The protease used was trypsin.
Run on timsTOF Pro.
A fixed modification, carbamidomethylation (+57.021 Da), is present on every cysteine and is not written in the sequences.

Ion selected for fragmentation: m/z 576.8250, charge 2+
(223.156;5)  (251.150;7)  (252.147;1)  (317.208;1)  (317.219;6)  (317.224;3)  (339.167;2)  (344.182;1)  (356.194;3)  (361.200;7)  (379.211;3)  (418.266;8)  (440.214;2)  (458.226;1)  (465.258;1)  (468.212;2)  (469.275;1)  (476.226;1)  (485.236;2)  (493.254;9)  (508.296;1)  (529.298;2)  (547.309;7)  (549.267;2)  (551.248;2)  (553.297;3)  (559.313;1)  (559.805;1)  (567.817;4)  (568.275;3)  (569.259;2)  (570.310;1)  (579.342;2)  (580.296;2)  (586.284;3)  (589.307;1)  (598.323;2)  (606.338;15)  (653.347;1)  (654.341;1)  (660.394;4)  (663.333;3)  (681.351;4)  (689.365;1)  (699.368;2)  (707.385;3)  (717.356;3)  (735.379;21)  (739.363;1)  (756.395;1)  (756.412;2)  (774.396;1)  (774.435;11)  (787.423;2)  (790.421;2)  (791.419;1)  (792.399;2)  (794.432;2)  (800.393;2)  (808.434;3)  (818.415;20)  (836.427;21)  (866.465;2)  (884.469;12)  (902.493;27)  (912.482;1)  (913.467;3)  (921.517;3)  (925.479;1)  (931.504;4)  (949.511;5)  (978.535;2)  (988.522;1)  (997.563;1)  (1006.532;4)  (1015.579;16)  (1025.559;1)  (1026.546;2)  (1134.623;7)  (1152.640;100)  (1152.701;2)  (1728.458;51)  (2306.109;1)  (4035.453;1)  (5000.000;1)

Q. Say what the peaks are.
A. 317.219 = y3; 418.266 = y4; 547.309 = y5; 660.394 = y6; 774.435 = y7; 902.493 = y8; 1015.579 = y9; 508.296 = y9++; 251.150 = b2; 379.211 = b3; 493.254 = b4; 606.338 = b5; 735.379 = b6; 836.427 = b7; 949.511 = b8; 1006.532 = b9; 529.298 = y5-H2O; 997.563 = y9-H2O; 361.200 = b3-H2O; 476.226 = b4-NH3; 589.307 = b5-NH3; 818.415 = b7-H2O; 931.504 = b8-H2O; 988.522 = b9-H2O; 223.156 = a2; 465.258 = a4; 707.385 = a6; 808.434 = a7; 921.517 = a8; 978.535 = a9; 567.817 = p-H2O++; 1152.640 = p; 344.182 = internal-LET; 356.194 = internal-LQN; 458.226 = internal-NLET; 469.275 = internal-LQNL; 485.236 = internal-QNLE

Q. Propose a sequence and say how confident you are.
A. HLQNLETLGK, 99%

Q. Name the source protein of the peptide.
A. glutathione transferase (VCS650_LOCUS38819, A0A815NQW0, Adineta steineri), residues 347 to 356 (not unique: other genes encoding it, 20).

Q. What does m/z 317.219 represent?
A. m/z 317.219, ion y3, the last 3 residues (LGK), charge 1+.

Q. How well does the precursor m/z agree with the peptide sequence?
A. Error +4.8 ppm vs. calculated m/z 576.8222.